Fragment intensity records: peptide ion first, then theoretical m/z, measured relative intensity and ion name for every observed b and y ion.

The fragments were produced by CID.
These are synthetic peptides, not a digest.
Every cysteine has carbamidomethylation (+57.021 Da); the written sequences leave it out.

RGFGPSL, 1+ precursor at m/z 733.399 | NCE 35
214.130	3	b2
316.187	49	y3
361.198	31	b3
373.208	35	y4
418.220	42	b4
515.273	11	b5
520.277	16	y5
577.298	32	y6
602.305	100	b6

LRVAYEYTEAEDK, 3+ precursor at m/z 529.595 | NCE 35
185.134	2	b3++
231.613	3	y4++
262.140	35	y2
270.192	5	b2
296.135	5	y5++
302.184	9	b5++
346.659	47	y6++
366.706	71	b6++
369.261	3	b3
391.182	18	y3
428.190	88	y7++
440.298	21	b4
448.237	79	b7++
462.219	73	y4
492.711	16	y8++
498.761	87	b8++
563.282	67	b9++
574.243	9	y9++
591.262	78	y5
598.801	31	b10++
603.361	32	b5
609.762	3	y10++
659.296	4	y11++
663.322	26	b11++
692.310	100	y6
720.836	13	b12++
732.404	82	b6
737.346	2	y12++
855.373	46	y7
895.467	24	b7
984.416	2	y8
996.515	4	b8

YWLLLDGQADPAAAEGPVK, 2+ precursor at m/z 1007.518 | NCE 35
343.234	3	y3
350.150	18	b2
400.255	21	y4
463.234	24	b3
529.298	14	y5
576.318	23	b4
577.296	15	y12++
600.335	28	y6
605.807	1	y13++
663.320	3	y14++
671.372	14	y7
689.402	20	b5
719.862	4	y15++
742.409	2	y8
776.404	13	y16++
804.429	21	b6
832.946	12	y17++
839.462	100	y9
861.451	6	b7
925.986	1	y18++
954.489	63	y10
989.509	24	b8
1025.526	57	y11
1060.546	23	b9
1153.585	12	y12
1175.573	37	b10
1210.606	46	y13
1325.633	52	y14
1343.663	4	b12
1414.700	8	b13
1438.717	24	y15
1485.737	5	b14
1551.801	6	y16
1614.780	6	b15
1664.885	1	y17
1671.801	1	b16